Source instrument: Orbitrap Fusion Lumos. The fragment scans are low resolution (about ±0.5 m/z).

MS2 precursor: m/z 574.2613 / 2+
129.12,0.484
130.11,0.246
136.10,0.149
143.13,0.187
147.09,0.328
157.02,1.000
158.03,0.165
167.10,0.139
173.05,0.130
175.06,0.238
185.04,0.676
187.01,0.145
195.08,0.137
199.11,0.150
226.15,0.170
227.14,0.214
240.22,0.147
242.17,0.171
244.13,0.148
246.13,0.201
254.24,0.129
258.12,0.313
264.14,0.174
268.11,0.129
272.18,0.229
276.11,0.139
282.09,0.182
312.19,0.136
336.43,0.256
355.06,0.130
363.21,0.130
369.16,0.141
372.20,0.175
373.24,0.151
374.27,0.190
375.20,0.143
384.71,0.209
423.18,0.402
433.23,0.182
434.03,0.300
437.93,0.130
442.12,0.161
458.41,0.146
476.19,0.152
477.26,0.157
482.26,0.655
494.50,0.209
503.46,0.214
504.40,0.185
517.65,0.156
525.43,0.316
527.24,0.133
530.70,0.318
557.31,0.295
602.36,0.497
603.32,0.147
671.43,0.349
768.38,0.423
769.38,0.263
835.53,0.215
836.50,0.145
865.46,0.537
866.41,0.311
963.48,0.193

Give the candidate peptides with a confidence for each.
SPPPS(ph)PTTQR 0.95

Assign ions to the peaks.
m/z 175.06: y1+
m/z 602.36: y5+
m/z 769.38: y6+
m/z 866.41: y7+
m/z 434.03: y7++
m/z 963.48: y8+
m/z 482.26: y8++
m/z 530.70: y9++
m/z 185.04: b2+
m/z 282.09: b3+
m/z 671.43: y6-H3PO4+
m/z 768.38: y7-H3PO4+
m/z 865.46: y8-H3PO4+
m/z 167.10: b2-H2O+
m/z 264.14: b3-H2O+
m/z 254.24: a3+
m/z 157.02: a2+ or y1-H2O+
m/z 525.43: prec-H3PO4++
m/z 603.32: y5+ 13C